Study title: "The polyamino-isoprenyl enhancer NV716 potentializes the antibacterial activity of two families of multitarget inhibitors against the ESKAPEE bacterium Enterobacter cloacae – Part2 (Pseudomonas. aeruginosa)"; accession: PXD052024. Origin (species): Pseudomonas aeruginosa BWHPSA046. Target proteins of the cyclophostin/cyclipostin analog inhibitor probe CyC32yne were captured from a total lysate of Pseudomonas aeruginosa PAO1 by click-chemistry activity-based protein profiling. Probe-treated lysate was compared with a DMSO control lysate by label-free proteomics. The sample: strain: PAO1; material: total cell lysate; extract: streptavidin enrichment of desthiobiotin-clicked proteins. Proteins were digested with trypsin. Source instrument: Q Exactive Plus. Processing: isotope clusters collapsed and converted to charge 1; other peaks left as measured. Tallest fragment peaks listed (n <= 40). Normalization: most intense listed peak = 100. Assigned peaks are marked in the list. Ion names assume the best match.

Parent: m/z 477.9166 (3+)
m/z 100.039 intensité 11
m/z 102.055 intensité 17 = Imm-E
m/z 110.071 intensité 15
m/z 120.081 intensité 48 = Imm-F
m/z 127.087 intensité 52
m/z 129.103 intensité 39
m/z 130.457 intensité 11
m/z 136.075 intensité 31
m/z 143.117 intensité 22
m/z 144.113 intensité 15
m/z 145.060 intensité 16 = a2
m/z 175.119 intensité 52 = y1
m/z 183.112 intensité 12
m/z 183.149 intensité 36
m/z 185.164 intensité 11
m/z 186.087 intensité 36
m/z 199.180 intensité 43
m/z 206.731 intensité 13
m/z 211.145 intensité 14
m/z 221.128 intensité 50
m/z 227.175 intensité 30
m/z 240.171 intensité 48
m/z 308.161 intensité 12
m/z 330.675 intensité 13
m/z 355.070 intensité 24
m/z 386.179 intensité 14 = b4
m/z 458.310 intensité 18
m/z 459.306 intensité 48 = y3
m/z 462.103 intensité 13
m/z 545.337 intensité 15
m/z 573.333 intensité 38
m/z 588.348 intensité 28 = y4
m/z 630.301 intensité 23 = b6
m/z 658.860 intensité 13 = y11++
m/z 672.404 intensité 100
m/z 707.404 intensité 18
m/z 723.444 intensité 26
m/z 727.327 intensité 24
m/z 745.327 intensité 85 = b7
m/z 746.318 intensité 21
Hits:
1. DGGRPFDVELK(+43.01)R - 0.90
Molecular formula: C61H98N20O20
Precursor mass error: +0.9 ppm
Bonds covered: 7 of 11
Precursor neutral mass: 1430.728 Da
Order not fixed by the main ion series: G2-R4, P5-F6, L10-K11